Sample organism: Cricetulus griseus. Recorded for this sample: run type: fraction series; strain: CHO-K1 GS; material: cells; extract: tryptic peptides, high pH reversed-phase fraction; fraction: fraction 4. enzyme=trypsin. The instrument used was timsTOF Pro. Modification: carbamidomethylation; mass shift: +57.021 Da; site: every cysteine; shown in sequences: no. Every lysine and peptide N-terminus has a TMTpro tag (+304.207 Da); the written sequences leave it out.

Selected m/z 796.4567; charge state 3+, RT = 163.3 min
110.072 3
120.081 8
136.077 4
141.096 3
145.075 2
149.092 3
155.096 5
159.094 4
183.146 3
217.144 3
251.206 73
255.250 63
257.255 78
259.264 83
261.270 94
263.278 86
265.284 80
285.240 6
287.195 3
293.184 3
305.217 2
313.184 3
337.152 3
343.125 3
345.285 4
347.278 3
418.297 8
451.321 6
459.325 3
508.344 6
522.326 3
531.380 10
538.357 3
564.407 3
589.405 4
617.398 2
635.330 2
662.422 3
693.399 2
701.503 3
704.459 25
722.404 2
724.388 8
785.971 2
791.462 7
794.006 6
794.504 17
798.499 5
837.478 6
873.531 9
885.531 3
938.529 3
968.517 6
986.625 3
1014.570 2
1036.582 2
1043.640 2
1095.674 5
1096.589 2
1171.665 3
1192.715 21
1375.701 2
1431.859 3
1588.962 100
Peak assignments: immonium F = 120.081, immonium Y = 136.077, y1 = 451.321, y2 = 564.407, y4-H2O = 704.459, b4 = 724.388, b5 = 837.478, y5 = 885.531, b6 = 968.517, y7 = 1095.674, b7 = 1096.589, y8 = 1192.715
Call: FTGNIMQVPPLYSALK (probable)
Mods: only the fixed ones
Precursor error: -4.1 ppm
Share of listed intensity explained: 10%
Cleavages seen: 9 of 15
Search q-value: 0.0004
Precursor neutral mass: 2386.348 Da
Order not shown by the fragments: F1-N4, P10-L11, Y12-A14
Probably mixed in: IIMEFLSK/2 at m/z 794.98, with b2 = 531.380, b3 = 662.422, b4 = 791.462, y4 = 798.499, b5 = 938.529, y7 = 1171.665